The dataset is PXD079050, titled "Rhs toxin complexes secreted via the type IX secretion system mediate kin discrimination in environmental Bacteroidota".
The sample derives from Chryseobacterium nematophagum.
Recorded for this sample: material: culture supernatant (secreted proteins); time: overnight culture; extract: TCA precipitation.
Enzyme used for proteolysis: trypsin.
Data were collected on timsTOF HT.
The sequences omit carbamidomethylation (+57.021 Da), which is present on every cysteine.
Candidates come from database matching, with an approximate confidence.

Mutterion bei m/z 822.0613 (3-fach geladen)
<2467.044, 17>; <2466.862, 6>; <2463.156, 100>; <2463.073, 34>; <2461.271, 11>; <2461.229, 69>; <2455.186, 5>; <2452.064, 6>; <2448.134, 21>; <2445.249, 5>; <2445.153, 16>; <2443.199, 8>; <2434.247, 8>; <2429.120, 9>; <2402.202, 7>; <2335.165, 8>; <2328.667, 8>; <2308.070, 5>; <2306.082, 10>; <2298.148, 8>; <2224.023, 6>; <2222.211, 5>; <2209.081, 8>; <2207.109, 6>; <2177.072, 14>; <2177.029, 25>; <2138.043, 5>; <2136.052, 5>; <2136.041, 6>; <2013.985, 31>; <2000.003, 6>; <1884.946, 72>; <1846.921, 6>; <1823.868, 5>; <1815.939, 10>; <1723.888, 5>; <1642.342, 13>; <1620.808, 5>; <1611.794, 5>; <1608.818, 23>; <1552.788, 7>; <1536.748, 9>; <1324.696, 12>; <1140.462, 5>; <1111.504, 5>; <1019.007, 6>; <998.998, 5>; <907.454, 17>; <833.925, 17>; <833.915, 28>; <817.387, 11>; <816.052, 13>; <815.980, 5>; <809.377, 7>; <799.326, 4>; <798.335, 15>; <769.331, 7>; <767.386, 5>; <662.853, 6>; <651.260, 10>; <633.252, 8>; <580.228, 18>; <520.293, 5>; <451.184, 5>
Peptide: GTEYEAFGGNNPDHQTILPFTR
Confidence: 0.90
Precursor mass error: +6.7 ppm
Explained intensity: 34%
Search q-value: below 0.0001
Order not fixed by the main ion series: G1-T2, P12-L18, P19-R22
Identified fragments: 520.29 is y4+; 1324.70 is y11+; 662.85 is y11++; 1552.79 is y13+ +NN; 833.92 is y15++ +GG; 907.45 is y16++ +F; 1884.95 is y17+ +A; 2013.99 is y18+ +E; 2177.03 is y19+ +Y; 2306.08 is y20+ +E; 451.18 is b4+; 580.23 is b5+ +E; 651.26 is b6+ +A; 798.34 is b7+ +F; 1140.46 is b11+; 999.00 is y18-NH3++; 633.25 is b6-H2O+; 816.05 is prec-H2O+++